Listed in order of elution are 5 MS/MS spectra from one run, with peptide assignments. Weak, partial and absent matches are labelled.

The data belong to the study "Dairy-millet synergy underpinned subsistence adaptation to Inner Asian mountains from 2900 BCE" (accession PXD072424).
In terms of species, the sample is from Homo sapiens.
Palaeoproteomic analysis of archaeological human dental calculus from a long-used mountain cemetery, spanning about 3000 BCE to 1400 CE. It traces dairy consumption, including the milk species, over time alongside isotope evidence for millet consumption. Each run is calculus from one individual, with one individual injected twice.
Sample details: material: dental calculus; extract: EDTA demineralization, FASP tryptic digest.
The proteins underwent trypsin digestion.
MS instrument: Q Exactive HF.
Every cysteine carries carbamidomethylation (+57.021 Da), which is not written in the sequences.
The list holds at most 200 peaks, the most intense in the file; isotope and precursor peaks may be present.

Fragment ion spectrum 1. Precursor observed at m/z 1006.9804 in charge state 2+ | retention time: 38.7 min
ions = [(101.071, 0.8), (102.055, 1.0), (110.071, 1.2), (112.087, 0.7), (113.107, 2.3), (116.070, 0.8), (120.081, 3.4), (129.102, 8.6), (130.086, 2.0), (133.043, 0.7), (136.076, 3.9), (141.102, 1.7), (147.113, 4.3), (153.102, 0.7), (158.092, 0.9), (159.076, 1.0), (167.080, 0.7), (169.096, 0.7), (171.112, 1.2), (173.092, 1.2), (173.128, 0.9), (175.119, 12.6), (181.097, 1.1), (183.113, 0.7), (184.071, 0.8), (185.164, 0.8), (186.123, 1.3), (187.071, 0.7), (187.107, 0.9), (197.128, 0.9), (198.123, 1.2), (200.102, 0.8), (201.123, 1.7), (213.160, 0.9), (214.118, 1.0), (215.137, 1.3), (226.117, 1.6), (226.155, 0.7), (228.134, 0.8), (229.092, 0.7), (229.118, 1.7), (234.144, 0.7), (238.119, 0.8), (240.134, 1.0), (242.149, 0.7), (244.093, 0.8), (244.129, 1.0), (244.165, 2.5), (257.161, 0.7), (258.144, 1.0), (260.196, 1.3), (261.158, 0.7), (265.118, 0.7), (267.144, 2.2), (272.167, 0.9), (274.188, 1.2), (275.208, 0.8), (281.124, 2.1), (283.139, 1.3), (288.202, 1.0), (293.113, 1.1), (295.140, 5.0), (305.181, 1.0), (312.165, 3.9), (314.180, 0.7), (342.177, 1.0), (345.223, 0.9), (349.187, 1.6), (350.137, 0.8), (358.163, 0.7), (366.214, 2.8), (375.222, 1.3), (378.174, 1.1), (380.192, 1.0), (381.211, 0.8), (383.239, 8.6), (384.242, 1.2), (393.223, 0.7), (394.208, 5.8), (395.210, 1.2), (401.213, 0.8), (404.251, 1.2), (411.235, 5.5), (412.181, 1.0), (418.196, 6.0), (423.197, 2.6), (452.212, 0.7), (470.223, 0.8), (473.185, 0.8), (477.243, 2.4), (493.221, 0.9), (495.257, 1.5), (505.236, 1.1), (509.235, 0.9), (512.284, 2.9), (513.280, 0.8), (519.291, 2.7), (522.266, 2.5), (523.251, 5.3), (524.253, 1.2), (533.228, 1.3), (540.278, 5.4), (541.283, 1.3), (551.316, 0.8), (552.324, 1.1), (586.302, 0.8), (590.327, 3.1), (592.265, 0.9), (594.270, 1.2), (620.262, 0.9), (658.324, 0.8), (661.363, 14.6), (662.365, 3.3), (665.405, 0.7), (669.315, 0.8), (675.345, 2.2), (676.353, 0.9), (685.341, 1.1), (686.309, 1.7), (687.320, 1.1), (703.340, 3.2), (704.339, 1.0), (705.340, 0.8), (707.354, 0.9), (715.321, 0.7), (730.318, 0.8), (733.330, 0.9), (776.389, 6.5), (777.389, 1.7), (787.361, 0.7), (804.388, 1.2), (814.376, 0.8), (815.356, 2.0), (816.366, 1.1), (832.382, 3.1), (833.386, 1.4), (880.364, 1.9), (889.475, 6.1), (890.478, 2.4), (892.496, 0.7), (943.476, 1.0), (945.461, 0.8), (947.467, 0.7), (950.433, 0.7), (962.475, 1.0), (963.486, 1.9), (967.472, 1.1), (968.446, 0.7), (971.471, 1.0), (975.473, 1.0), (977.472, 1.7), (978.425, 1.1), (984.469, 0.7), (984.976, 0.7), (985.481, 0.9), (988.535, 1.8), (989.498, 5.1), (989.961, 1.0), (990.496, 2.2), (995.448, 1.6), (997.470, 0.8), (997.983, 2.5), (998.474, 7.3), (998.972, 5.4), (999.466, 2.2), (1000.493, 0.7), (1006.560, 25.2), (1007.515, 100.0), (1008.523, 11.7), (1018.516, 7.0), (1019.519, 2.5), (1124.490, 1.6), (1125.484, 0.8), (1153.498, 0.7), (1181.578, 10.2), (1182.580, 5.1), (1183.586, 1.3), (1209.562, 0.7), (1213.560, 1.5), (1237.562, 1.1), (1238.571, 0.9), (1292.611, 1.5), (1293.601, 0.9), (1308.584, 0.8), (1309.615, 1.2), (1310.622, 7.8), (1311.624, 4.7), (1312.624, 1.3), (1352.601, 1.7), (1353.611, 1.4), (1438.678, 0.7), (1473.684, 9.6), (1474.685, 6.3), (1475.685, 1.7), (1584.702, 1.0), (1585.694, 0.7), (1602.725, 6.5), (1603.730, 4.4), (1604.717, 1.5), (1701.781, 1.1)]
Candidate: AMKDEEKM[Dioxidation]ELQEMQLK
How sure: 0.20
Other contenders: AMKDEEKM[Dioxidation]EIQEMQLK, probability 0.20
The sequence fits with Ile and with Leu.
Peak labels (first sequence):
m/z 101.071: Q immonium
m/z 102.055: E immonium
m/z 129.102: y1-H2O+
m/z 130.086: y1-NH3+
m/z 147.113: y1+
m/z 260.196: y2+
m/z 519.291: y4+
m/z 776.389: y6+
m/z 777.389: y6+ 13C
m/z 804.388: a7+
m/z 814.376: b7-H2O+
m/z 815.356: b7-NH3+
m/z 816.366: b7-NH3+ 13C
m/z 832.382: b7+
m/z 833.386: b7+ 13C
m/z 889.475: y7+
m/z 890.478: y7+ 13C
m/z 998.474: parent-NH3++
m/z 998.972: parent-NH3++ 13C
m/z 999.466: parent-NH3++ 13C2
m/z 1000.493: y8-H2O+
m/z 1018.516: y8+
m/z 1019.519: y8+ 13C
m/z 1237.562: b10+
m/z 1238.571: b10+ 13C
m/z 1292.611: y10-NH3+
m/z 1438.678: y11+

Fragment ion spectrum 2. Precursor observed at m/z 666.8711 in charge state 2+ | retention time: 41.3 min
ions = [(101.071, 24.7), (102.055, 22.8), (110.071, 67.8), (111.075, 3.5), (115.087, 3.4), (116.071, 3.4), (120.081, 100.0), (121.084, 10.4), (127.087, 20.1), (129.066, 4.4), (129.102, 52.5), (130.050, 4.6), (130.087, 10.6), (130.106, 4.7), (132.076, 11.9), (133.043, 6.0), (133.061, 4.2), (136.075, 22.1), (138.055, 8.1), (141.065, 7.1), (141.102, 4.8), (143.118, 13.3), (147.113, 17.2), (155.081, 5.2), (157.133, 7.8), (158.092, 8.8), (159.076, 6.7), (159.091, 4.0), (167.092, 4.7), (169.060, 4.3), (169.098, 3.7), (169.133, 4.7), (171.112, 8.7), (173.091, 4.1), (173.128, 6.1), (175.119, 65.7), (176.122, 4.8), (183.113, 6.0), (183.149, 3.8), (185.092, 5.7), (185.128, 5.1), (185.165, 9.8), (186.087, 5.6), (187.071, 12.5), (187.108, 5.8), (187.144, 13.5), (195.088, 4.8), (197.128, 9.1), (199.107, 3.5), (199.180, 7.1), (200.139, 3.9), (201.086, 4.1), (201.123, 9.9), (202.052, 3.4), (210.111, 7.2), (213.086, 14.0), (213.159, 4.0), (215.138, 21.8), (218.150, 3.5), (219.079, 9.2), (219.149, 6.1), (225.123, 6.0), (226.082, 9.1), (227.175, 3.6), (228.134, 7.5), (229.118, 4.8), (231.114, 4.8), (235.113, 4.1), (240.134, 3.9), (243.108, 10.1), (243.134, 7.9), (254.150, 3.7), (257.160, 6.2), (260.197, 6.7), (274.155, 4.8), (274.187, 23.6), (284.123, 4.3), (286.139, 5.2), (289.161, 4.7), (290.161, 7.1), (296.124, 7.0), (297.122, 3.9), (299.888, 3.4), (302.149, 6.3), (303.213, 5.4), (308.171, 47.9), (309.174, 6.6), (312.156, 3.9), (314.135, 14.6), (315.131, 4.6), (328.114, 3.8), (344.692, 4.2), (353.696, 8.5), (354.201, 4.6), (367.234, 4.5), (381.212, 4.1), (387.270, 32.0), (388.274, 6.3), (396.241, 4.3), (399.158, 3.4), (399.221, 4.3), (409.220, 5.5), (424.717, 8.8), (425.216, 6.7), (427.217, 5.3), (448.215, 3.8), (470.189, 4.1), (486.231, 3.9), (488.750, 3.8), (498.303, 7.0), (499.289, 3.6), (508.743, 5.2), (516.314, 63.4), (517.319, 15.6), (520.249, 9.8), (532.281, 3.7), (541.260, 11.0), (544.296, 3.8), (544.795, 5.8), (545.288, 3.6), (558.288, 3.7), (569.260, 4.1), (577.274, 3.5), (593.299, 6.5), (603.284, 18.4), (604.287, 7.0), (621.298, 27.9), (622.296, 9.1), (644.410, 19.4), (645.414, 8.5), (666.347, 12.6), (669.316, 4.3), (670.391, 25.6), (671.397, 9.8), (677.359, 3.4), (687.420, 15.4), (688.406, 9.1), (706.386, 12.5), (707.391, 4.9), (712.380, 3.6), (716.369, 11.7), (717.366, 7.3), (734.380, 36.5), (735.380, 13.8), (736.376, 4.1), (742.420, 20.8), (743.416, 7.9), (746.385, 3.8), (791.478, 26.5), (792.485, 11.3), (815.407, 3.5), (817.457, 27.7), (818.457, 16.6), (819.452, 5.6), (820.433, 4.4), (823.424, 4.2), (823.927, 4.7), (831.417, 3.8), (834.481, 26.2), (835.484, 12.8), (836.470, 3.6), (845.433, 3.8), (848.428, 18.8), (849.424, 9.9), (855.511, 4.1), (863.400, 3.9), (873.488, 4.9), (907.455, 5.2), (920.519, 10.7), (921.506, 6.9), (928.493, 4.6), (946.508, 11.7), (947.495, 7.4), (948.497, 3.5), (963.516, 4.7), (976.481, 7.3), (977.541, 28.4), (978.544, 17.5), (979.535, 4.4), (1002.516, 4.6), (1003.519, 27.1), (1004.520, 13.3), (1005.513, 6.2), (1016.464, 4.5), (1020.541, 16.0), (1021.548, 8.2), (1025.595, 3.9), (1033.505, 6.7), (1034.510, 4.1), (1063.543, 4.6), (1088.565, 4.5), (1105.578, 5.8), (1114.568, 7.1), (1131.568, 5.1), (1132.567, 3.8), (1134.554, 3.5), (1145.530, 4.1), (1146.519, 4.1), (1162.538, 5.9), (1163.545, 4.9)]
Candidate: LNQGEFKELVR
How sure: 0.99
Mods: none
Matched intensity: 28%
Bonds covered: 9 of 10
Order taken from the database: L1-N2
Peak labels:
m/z 101.071: Q immonium
m/z 102.055: E immonium
m/z 120.081: F immonium
m/z 121.084: F immonium 13C
m/z 158.092: y1-NH3+
m/z 175.119: y1+
m/z 176.122: y1+ 13C
m/z 200.139: a2+
m/z 228.134: b2+
m/z 257.160: y2-NH3+
m/z 274.187: y2+
m/z 315.131: int. QGE
m/z 387.270: y3+
m/z 388.274: y3+ 13C
m/z 396.241: y6++
m/z 498.303: y4-H2O+
m/z 499.289: y4-NH3+
m/z 516.314: y4+
m/z 517.319: y4+ 13C
m/z 544.296: y9-H2O++
m/z 544.795: y9-NH3++
m/z 644.410: y5+
m/z 645.414: y5+ 13C
m/z 791.478: y6+
m/z 792.485: y6+ 13C
m/z 920.519: y7+
m/z 977.541: y8+
m/z 978.544: y8+ 13C
m/z 1088.565: y9-NH3+

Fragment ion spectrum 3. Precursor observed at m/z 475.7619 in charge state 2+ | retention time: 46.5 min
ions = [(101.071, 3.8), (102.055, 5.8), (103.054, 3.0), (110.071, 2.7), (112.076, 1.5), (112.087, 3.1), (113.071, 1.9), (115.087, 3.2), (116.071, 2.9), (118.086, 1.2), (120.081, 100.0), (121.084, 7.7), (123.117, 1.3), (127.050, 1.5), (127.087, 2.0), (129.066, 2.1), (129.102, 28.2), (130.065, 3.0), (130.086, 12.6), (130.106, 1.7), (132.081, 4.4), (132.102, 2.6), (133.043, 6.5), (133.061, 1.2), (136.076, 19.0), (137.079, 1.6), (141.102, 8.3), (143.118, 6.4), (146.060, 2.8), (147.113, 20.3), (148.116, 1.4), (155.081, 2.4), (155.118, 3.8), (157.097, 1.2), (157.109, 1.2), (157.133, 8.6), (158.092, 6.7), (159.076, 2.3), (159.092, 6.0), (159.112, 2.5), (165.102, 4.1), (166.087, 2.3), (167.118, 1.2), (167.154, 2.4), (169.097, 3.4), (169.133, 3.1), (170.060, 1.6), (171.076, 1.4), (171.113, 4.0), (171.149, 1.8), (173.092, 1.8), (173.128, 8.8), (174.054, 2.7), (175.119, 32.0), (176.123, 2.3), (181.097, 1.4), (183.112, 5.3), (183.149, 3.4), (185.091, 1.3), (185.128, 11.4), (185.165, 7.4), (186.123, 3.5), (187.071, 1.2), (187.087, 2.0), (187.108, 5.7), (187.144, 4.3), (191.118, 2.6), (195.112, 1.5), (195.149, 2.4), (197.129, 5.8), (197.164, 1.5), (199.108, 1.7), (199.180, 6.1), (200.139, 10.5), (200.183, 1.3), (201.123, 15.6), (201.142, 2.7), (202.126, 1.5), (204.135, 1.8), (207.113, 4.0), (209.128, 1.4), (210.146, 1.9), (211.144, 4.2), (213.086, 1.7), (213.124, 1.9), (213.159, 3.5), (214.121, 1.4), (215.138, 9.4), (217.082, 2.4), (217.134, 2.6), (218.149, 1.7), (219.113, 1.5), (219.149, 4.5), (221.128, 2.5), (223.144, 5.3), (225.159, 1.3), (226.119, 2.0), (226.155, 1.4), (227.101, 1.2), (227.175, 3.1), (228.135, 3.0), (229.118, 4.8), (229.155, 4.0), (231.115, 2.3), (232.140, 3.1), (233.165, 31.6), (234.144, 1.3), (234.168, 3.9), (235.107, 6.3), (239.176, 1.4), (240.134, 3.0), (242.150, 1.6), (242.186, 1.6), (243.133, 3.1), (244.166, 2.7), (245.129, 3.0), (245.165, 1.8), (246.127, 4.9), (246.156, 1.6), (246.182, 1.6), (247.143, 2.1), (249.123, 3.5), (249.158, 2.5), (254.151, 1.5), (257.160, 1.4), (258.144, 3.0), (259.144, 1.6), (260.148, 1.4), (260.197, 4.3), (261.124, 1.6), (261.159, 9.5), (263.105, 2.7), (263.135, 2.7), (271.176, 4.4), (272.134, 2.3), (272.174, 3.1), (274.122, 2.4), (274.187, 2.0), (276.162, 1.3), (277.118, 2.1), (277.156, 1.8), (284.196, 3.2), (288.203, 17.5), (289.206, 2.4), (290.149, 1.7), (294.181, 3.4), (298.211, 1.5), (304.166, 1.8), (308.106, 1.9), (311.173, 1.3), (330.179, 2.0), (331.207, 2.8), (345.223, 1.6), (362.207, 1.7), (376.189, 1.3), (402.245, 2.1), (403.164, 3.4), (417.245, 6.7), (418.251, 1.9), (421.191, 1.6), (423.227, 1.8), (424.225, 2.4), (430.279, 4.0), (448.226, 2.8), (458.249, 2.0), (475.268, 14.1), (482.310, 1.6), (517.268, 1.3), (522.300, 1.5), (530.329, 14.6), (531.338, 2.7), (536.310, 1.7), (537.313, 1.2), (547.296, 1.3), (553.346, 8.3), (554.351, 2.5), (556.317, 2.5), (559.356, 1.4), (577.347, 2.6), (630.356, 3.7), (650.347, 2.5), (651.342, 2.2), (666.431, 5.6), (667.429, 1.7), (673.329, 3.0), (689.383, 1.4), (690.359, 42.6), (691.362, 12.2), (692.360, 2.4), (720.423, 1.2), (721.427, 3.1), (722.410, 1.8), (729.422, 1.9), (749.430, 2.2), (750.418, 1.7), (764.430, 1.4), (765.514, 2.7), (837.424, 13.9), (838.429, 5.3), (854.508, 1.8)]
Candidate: LFCLQ[Deamidated]LR
How sure: 0.99
Mods: deamidation on Q5
Matched intensity: 37%
Bonds covered: 6 of 6
Order taken from the database: none
Peak labels:
m/z 112.087: R-NH3 immonium
m/z 120.081: F immonium
m/z 121.084: F immonium 13C
m/z 133.043: C(cam) immonium
m/z 157.109: y1-H2O+
m/z 158.092: y1-NH3+
m/z 175.119: y1+
m/z 176.123: y1+ 13C
m/z 233.165: a2+
m/z 234.168: a2+ 13C
m/z 261.159: b2+
m/z 271.176: y2-NH3+
m/z 288.203: y2+
m/z 289.206: y2+ 13C
m/z 403.164: int. CLQ[Deamidated]
m/z 417.245: y3+
m/z 418.251: y3+ 13C
m/z 421.191: b3+
m/z 530.329: y4+
m/z 673.329: y5-NH3+
m/z 690.359: y5+
m/z 691.362: y5+ 13C
m/z 692.360: y5+ 13C2
m/z 837.424: y6+
m/z 838.429: y6+ 13C

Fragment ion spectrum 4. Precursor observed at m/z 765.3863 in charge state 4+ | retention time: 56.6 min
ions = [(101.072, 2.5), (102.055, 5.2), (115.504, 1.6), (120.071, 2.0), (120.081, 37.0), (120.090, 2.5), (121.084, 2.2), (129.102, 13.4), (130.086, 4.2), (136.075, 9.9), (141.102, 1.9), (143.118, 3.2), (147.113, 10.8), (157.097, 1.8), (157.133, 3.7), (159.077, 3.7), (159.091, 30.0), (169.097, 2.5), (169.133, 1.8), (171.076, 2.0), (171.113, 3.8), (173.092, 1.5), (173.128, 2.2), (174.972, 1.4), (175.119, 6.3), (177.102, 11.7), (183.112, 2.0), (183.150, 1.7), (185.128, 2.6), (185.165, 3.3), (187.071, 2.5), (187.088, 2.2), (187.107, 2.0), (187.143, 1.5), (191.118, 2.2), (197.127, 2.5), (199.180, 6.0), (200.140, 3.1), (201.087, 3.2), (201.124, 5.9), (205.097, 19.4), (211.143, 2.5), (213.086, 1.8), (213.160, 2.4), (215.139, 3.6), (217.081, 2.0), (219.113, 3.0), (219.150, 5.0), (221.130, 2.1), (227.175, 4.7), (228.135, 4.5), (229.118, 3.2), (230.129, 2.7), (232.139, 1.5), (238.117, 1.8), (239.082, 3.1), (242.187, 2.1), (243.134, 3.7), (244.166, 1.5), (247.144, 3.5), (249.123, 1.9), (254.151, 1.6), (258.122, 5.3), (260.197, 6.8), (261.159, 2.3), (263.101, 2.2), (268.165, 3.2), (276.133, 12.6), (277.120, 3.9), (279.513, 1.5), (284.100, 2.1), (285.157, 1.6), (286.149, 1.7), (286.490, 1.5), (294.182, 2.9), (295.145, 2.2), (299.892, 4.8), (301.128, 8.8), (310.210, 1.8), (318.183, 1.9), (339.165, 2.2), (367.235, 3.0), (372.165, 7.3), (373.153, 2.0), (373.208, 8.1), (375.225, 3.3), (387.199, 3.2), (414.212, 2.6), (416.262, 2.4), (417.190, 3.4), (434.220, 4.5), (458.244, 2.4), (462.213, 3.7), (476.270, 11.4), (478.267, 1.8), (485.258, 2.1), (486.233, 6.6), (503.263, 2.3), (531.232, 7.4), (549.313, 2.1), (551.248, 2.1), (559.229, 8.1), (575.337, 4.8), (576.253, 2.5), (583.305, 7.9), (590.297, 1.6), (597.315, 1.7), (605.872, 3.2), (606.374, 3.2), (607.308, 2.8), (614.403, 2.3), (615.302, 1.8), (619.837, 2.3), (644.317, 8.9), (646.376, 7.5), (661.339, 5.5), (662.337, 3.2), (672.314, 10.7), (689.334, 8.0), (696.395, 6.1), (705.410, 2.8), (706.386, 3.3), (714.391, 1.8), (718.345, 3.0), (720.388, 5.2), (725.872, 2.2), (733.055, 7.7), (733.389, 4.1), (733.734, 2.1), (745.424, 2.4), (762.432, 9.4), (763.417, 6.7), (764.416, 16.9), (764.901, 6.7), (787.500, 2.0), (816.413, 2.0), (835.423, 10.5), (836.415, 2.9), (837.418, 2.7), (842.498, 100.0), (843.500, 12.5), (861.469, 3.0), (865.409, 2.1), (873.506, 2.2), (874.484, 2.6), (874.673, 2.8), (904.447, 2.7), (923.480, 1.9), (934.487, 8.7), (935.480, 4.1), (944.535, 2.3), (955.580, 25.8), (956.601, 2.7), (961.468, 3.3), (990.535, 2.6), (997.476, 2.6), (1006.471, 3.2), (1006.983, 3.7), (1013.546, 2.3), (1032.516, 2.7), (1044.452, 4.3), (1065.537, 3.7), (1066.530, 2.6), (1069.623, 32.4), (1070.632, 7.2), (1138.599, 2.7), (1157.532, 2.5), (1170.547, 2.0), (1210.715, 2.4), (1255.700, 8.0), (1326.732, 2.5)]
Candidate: FRIEDGFSLKEQ[Deamidated]LQDM[Oxidation]GLVDLFSPEK
How sure: 0.40
Other contenders: FRIEDGFSLKEQLQ[Deamidated]DM[Oxidation]GLVDLFSPEK, probability 0.35; FRIEDGFSLKEQLQDM[Oxidation]GLVDLFSPEK at M+1, probability 0.10
Peak labels (first sequence):
m/z 101.072: Q immonium
m/z 102.055: E immonium
m/z 120.081: F immonium
m/z 121.084: F immonium 13C
m/z 129.102: y1-H2O+
m/z 130.086: y1-NH3+
m/z 147.113: y1+
m/z 187.107: y3++
m/z 373.208: y3+
m/z 597.315: b10++
m/z 607.308: y5+
m/z 661.339: b5+
m/z 662.337: b5+ 13C
m/z 718.345: b6+
m/z 720.388: y6+
m/z 835.423: y7+
m/z 837.418: a7+
m/z 865.409: b7+
m/z 904.447: b15++
m/z 934.487: y8+
m/z 997.476: y17++
m/z 1006.471: b17++
m/z 1065.537: b9+

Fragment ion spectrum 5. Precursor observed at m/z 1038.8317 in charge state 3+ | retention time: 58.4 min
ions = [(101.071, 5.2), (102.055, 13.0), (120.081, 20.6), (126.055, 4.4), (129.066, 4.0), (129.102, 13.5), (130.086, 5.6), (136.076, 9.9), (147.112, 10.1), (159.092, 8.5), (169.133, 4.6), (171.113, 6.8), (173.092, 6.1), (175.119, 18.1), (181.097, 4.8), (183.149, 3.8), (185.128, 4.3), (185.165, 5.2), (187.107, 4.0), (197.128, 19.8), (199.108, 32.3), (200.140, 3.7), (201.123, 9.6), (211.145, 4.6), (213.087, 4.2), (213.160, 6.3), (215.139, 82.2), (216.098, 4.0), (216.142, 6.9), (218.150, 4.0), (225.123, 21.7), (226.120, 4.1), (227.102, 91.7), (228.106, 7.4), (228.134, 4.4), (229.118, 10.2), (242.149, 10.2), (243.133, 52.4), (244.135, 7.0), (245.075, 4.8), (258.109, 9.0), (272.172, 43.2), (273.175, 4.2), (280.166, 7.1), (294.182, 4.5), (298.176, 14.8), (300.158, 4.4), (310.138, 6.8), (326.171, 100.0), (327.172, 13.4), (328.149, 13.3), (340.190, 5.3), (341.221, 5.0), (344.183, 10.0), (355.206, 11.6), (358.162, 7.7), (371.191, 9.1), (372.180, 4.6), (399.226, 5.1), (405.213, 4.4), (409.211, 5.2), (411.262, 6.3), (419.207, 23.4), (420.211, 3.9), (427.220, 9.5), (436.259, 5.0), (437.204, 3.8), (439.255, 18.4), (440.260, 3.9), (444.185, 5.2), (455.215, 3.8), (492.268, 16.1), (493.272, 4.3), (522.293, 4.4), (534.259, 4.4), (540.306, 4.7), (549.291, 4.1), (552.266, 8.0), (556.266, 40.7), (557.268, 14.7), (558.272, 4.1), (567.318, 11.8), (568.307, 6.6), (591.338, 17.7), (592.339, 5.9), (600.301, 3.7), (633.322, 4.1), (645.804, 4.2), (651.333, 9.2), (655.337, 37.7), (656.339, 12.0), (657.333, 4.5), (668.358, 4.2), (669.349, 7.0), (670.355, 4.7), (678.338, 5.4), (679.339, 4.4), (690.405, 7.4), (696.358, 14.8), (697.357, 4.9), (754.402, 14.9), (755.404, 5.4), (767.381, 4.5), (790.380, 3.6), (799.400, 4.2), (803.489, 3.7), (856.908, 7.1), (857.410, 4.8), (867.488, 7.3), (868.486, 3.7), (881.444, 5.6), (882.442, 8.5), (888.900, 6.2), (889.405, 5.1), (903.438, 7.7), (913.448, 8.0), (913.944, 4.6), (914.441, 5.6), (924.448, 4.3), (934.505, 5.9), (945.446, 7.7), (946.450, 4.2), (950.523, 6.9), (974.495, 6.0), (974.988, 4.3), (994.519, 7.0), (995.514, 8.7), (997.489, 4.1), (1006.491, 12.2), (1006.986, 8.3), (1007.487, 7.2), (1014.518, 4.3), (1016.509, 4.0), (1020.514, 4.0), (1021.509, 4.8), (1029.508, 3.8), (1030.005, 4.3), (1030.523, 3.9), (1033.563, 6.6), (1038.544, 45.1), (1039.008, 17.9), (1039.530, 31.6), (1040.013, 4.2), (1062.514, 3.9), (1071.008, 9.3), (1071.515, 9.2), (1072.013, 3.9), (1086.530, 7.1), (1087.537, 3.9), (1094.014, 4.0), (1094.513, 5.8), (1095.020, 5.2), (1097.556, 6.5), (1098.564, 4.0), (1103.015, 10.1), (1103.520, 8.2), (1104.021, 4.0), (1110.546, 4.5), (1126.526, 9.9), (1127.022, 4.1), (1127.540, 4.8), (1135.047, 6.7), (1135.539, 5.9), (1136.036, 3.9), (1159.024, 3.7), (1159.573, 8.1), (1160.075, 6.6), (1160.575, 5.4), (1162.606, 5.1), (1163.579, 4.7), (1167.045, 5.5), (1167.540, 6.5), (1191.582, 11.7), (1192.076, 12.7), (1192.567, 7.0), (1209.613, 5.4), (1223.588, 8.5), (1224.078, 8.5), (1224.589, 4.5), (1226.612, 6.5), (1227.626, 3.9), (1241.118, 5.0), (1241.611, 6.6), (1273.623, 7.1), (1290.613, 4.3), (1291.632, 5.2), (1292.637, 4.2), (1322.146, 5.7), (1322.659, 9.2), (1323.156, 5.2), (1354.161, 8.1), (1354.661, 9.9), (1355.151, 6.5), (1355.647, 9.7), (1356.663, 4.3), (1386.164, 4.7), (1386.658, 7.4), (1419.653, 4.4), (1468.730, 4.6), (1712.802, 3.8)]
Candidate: ELTPEVLQEWLDELEEM[Dioxidation]MLVVHM[Oxidation]PR
How sure: 0.45
Other contenders: ELTPEVLQEWLDELEEMM[Dioxidation]LVVHM[Oxidation]PR, probability 0.40
The doubt is over which residue is modified.
Peak labels (first sequence):
m/z 101.071: Q immonium
m/z 102.055: a1+
m/z 159.092: W immonium
m/z 171.113: int. TP-CO
m/z 175.119: y1+
m/z 181.097: int. TP-H2O
m/z 185.165: int. VL-CO
m/z 199.108: int. TP
m/z 201.123: int. EV-CO
m/z 213.160: int. VL
m/z 215.139: a2+
m/z 216.142: a2+ 13C
m/z 225.123: b2-H2O+
m/z 227.102: int. PE
m/z 228.106: int. PE 13C
m/z 229.118: int. EV
m/z 242.149: int. LQ
m/z 243.133: b2+
m/z 244.135: b2+ 13C
m/z 245.075: int. DE
m/z 258.109: int. QE
m/z 272.172: y2+
m/z 273.175: y2+ 13C
m/z 310.138: int. TPE-H2O
m/z 326.171: b3-H2O+
m/z 327.172: b3-H2O+ 13C
m/z 328.149: int. TPE
m/z 341.221: int. VLQ
m/z 344.183: b3+
m/z 358.162: int. LDE
m/z 371.191: int. LQE
m/z 372.180: int. ELE
m/z 419.207: y3+
m/z 420.211: y3+ 13C
m/z 427.220: int. TPEV
m/z 439.255: int. PEVL
m/z 440.260: int. PEVL 13C
m/z 492.268: y4-CH4SO+
m/z 493.272: y4-CH4SO+ 13C
m/z 552.266: b5-H2O+
m/z 556.266: y4+
m/z 557.268: y4+ 13C
m/z 558.272: y4+ 13C2
m/z 567.318: int. PEVLQ
m/z 591.338: y5-CH4SO+
m/z 592.339: y5-CH4SO+ 13C
m/z 645.804: y10++
m/z 651.333: b6-H2O+
m/z 655.337: y5+
m/z 656.339: y5+ 13C
m/z 669.349: b6+
m/z 670.355: b6+ 13C
m/z 690.405: y6-CH4SO+
m/z 696.358: int. PEVLQE
m/z 697.357: int. PEVLQE 13C
m/z 754.402: y6+
m/z 755.404: y6+ 13C
m/z 803.489: y7-CH4SO+
m/z 856.908: y14-CH4SO++
m/z 857.410: y14-CH4SO++ 13C
m/z 867.488: y7+
m/z 868.486: y7+ 13C
m/z 888.900: y14++
m/z 889.405: y14++ 13C
m/z 913.448: y15-CH4SO++
m/z 913.944: y15-CH4SO++ 13C
m/z 914.441: y15-CH4SO++ 13C2
m/z 924.448: y22+++
m/z 945.446: y15++
m/z 1021.509: b9-H2O+
m/z 1071.008: y17-CH4SO++
m/z 1071.515: y17-CH4SO++ 13C
m/z 1072.013: y17-CH4SO++ 13C2
m/z 1094.014: y17-H2O++
m/z 1094.513: y17-H2O++ 13C
m/z 1095.020: y17-H2O++ 13C2
m/z 1097.556: y9-CH4SO+
m/z 1098.564: y9-CH4SO+ 13C
m/z 1103.015: y17++
m/z 1103.520: y17++ 13C
m/z 1104.021: y17++ 13C2
m/z 1167.045: y18++
m/z 1167.540: y18++ 13C
m/z 1191.582: y19-CH4SO++
m/z 1192.076: y19-CH4SO++ 13C
m/z 1223.588: y19++
m/z 1226.612: y10-CH4SO+
m/z 1227.626: y10-CH4SO+ 13C
m/z 1290.613: y10+
m/z 1354.161: y22-CH4SO++
m/z 1354.661: y22-CH4SO++ 13C
m/z 1355.647: y11-CH4SO+
m/z 1386.164: y22++
m/z 1386.658: y22++ 13C
m/z 1419.653: y11+
m/z 1468.730: y12-CH4SO+
m/z 1712.802: y14-CH4SO+